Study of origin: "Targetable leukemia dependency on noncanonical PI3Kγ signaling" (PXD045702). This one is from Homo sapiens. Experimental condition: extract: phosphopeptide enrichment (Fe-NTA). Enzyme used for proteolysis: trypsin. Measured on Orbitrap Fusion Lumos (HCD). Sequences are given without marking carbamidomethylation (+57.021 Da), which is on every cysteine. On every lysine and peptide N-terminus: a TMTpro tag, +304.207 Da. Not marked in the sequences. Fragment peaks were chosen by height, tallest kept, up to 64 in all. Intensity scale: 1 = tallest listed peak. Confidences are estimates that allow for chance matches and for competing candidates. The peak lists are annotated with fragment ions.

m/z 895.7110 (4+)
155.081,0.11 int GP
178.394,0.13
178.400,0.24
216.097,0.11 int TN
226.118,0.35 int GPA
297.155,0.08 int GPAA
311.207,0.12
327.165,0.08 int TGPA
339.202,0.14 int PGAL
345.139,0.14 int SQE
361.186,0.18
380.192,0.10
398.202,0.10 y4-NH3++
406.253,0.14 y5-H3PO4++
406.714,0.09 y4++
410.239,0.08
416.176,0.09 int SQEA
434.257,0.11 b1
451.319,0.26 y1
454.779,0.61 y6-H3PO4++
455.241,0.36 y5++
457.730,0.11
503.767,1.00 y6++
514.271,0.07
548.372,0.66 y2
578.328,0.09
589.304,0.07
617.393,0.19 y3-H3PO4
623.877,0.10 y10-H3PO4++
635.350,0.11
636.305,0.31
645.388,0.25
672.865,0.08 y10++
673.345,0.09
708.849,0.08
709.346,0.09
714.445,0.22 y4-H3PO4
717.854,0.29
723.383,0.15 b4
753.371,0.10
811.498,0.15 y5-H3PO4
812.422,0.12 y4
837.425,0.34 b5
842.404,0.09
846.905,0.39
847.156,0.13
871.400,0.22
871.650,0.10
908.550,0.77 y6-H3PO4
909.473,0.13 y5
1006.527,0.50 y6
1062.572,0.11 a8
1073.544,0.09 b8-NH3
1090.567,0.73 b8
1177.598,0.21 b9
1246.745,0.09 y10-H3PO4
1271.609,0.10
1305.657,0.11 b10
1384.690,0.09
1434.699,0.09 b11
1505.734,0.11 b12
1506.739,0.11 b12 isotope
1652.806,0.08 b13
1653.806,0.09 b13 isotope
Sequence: ETSTNGPVSQEAFSVTGPAAPGALPPPS[Phospho]PK - 0.99
Calculated monoisotopic mass: 3578.8155 Da
Share of listed intensity explained: 71%
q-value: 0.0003
Protein: Isoform 2 of E3 ubiquitin-protein ligase ZNF598 (ZNF598, Q86UK7-2)
Organism: Homo sapiens